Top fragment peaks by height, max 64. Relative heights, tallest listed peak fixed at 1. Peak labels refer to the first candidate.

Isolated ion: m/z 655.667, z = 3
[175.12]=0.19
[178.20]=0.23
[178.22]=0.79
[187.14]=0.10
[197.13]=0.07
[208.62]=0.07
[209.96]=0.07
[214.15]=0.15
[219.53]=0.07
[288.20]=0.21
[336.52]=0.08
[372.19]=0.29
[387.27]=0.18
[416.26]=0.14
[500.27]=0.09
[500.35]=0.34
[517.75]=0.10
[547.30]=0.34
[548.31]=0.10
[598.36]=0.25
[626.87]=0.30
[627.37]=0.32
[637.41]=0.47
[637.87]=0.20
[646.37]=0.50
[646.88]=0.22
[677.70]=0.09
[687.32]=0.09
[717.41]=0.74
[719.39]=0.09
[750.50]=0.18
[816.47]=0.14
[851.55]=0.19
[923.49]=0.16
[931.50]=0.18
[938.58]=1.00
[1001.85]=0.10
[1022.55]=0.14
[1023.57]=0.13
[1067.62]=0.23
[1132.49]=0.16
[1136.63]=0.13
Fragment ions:
* 175.12 = y1 +R
* 288.20 = y2 +L
* 416.26 = y3 +Q
* 547.30 = y4 +M
* 646.37 = y5 +V
* 717.41 = y6 +A
* 816.47 = y7 +V
* 931.50 = y8 +D
* 517.75 = b8²⁺
* 687.32 = b6-H2O
* 1132.49 = b9-NH3
* 214.15 = a2
Ranked matches:
#1 QLDFNSSK(gg)DVAVMQLR	confident, 99%
Modifications: a diglycine remnant of ubiquitin on K8
Elemental formula: C83H137N25O28S
Cleavages seen: 8 of 15
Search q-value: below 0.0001
From protein: Coatomer subunit alpha (COPA, P53621)
Location: 343-358
Precursor neutral mass: 1963.979 Da
Stretches of unproven order: Q1-K8

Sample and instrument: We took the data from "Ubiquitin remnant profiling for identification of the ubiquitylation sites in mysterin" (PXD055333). Organism: Homo sapiens. Sample details: strain: HEK293T; material: cells; extract: K-ε-GG ubiquitin remnant peptide enrichment. Proteolytic enzyme: trypsin. The mass spectrometer used was Orbitrap Fusion Lumos, with HCD as the fragmentation method.